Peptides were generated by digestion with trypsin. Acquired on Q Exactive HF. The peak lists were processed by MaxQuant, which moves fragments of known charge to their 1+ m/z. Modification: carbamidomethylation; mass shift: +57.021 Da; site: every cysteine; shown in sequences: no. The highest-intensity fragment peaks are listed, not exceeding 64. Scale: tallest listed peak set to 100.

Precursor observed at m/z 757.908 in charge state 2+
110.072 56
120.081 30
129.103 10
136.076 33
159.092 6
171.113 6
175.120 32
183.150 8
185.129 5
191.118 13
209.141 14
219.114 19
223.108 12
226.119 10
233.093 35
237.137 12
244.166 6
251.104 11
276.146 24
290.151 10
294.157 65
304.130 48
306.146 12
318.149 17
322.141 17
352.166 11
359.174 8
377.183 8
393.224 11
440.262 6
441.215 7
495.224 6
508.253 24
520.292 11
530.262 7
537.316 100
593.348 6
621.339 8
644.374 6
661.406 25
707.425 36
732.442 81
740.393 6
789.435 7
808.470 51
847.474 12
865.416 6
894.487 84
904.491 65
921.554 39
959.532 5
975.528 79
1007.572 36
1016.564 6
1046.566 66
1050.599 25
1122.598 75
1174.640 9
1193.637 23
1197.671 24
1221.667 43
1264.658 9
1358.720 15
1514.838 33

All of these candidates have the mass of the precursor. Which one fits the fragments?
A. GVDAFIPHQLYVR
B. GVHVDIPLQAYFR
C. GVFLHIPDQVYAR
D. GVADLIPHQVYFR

The answer is B. Per candidate, the matched b and y ions number 2 for A, 12 for B, 2 for C and 3 for D.

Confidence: high
Marked peaks: 110.072 -> Imm-H; 120.081 -> Imm-F; 129.103 -> a2; 136.076 -> Imm-Y; 175.120 -> y1; 276.146 -> b3-H2O; 294.157 -> b3; 393.224 -> b4; 508.253 -> b5; 621.339 -> b6; 894.487 -> y7; 959.532 -> b9; 1007.572 -> y8; 1122.598 -> y9; 1193.637 -> b11; 1221.667 -> y10; 1358.720 -> y11